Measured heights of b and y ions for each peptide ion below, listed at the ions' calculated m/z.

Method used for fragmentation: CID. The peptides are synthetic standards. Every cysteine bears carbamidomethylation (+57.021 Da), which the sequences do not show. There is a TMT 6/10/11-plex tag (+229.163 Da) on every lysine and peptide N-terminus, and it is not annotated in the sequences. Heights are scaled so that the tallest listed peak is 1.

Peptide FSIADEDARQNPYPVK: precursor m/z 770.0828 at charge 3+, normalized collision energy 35
376.276 [0.07][y1] 377.239 [0.03][b1] 464.271 [0.02][b2] 473.782 [0.01][y6(2+)] 572.397 [0.13][y3] 577.355 [0.04][b3] 615.861 [0.01][y8(2+)] 617.817 [0.03][b9(2+)] 648.392 [0.03][b4] 651.380 [1.00][y9(2+)]
681.846 [0.02][b10(2+)] 708.893 [0.06][y10(2+)] 735.460 [0.03][y4] 738.868 [0.08][b11(2+)] 763.419 [0.05][b5] 773.415 [0.01][y11(2+)] 787.394 [0.02][b12(2+)] 830.928 [0.01][y12(2+)] 832.513 [0.07][y5] 866.447 [0.04][y13(2+)]
868.926 [0.06][b13(2+)] 892.461 [0.03][b6] 917.452 [0.01][b14(2+)] 922.989 [0.01][y14(2+)] 946.556 [0.02][y6] 966.505 [0.10][y15(2+)] 1007.488 [0.33][b7] 1074.615 [0.01][y7] 1078.525 [0.04][b8]

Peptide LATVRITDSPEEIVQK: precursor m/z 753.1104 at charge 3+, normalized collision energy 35
343.254 [0.05][b1] 376.276 [0.11][y1] 385.758 [0.02][b5(2+)] 414.291 [0.03][b2] 487.790 [0.05][y6(2+)] 492.824 [0.02][b7(2+)] 504.334 [0.14][y2] 515.339 [0.04][b3] 550.337 [1.00][b8(2+)] 579.832 [0.02][y8(2+)]
593.853 [0.07][b9(2+)] 603.403 [0.16][y3] 614.407 [0.03][b4] 642.380 [0.02][b10(2+)] 706.901 [0.14][b11(2+)] 716.487 [0.10][y4] 744.411 [0.03][y11(2+)] 771.422 [0.29][b12(2+)] 827.964 [0.12][b13(2+)] 845.529 [0.07][y5]
871.996 [0.01][y13(2+)] 877.498 [0.13][b14(2+)] 922.520 [0.03][y14(2+)] 941.528 [0.08][b15(2+)] 958.039 [0.04][y15(2+)] 974.572 [0.02][y6] 984.640 [0.01][b7] 1071.625 [0.06][y7] 1099.667 [0.04][b8] 1158.657 [0.23][y8]
1186.699 [0.01][b9]

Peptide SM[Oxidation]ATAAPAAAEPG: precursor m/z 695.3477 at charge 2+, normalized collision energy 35
302.135 [0.03][y3] 444.209 [0.02][y5] 464.238 [0.02][b2] 515.246 [0.01][y6] 535.275 [0.02][b3] 612.299 [0.15][y7] 636.322 [0.05][b4] 683.336 [0.02][y8] 707.360 [0.08][b5] 754.373 [0.01][y9]
778.397 [0.55][b6] 946.487 [0.08][b8] 1017.524 [0.09][b9] 1088.561 [0.11][b10] 1217.603 [1.00][b11]

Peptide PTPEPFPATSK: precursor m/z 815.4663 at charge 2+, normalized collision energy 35
366.726 [0.01][y5(2+)] 376.276 [0.09][y1] 428.271 [0.39][b2] 463.308 [0.15][y2] 488.787 [0.01][y7(2+)] 564.355 [0.14][y3] 601.835 [0.02][y9(2+)] 635.393 [0.04][y4] 654.366 [0.64][b4] 732.445 [0.72][y5]
751.419 [0.05][b5] 879.514 [0.05][y6] 898.487 [0.29][b6] 976.567 [1.00][y7] 1066.577 [0.07][b8] 1105.609 [0.03][y8] 1167.625 [0.06][b9] 1202.662 [0.80][y9] 1254.657 [0.05][b10] 1303.710 [0.06][y10]

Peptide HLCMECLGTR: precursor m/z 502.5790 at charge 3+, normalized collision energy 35
175.119 [0.18][y1] 240.660 [0.06][b2(2+)] 276.167 [0.12][y2] 303.655 [0.12][y5(2+)] 320.676 [0.76][b3(2+)] 333.188 [0.53][y3] 367.229 [0.41][b1] 368.176 [0.12][y6(2+)] 386.196 [0.29][b4(2+)] 433.697 [0.29][y7(2+)]
446.272 [0.59][y4] 450.717 [0.94][b5(2+)] 480.313 [0.76][b2] 513.712 [0.12][y8(2+)] 530.732 [0.59][b6(2+)] 570.254 [0.24][y9(2+)] 587.274 [0.35][b7(2+)] 606.303 [1.00][y5] 615.785 [0.12][b8(2+)] 640.344 [0.41][b3]
666.309 [0.29][b9(2+)] 735.345 [0.59][y6] 771.384 [0.12][b4] 866.386 [0.47][y7] 900.427 [0.12][b5]